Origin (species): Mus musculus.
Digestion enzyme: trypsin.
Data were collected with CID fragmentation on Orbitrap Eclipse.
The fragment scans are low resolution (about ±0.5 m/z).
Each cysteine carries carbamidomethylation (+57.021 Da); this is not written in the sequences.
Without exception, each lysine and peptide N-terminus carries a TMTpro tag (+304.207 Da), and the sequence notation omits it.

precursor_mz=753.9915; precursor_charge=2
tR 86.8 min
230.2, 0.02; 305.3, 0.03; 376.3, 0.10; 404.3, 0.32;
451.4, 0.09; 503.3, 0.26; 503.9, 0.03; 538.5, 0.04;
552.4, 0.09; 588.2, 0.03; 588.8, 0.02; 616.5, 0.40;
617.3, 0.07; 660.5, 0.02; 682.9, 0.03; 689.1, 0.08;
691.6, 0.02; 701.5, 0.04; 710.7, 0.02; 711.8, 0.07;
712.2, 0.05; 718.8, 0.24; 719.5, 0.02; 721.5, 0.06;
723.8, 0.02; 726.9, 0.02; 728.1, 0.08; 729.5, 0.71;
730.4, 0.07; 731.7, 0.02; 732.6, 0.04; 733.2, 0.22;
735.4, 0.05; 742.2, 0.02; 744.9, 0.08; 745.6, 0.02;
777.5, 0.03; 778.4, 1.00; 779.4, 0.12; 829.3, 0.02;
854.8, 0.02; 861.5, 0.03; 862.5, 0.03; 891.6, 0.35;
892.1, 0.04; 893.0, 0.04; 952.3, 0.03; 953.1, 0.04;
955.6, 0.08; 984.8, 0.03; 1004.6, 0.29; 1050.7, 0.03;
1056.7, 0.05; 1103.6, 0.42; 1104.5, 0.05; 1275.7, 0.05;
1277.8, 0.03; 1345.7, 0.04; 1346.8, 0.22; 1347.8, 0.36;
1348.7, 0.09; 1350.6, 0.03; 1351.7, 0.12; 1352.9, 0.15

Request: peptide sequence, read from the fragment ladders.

In neutral form, the 2+ precursor at m/z 753.9915 has a mass of 1505.968 Da.

From a start of water plus a proton (19.018), the y ions read from the C-terminal end:
y1 451.4: +432.4 = K(+304.21)
y2 552.4: +101.0 = T
y4 778.4: +226.0 = possibly E + P, or L/I + L/I (order not shown)
y5 891.6: +113.2 = L/I
y6 1004.6: +113.0 = L/I
y7 1103.6: +99.0 = V
The whole peptide (MH+) lies 403.4 above the last y ion, matching V with the terminal +304.21

For the b series, read from the N-terminus and start from a proton (1.007):
b1 404.3: +403.3 = V with the terminal +304.21
b2 503.3: +99.0 = V
b3 616.5: +113.2 = L/I
b4 729.5: +113.0 = L/I
b6 955.6: +226.1 = possibly E + P, or L/I + L/I (order not shown)
b7 1056.7: +101.1 = T
End of the b ladder to MH+ - H2O: 432.3 = K(+304.21)

Together the steps give VVLL<226.1>TK, with each open stretch written as its mass. I and L are not distinguished.

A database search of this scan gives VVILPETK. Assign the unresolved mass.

- PE: calculated 226.095, observed 226.1
The peptide's calculated mass is 1505.968 Da.

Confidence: 99%
Peak assignments: [(778.4, "y_4"), (729.5, "b_4"), (1103.6, "y_7"), (616.5, "b_3"), (891.6, "y_5"), (404.3, "b_1"), (1004.6, "y_6"), (503.3, "b_2"), (779.4, "y_4 13C"), (376.3, "a_1"), (552.4, "y_2"), (451.4, "y_1"), (744.9, "p-H2O 2+"), (955.6, "b_6"), (730.4, "b_4 13C"), (617.3, "b_3 13C"), (1056.7, "b_7"), (1104.5, "y_7 13C"), (701.5, "a_4")]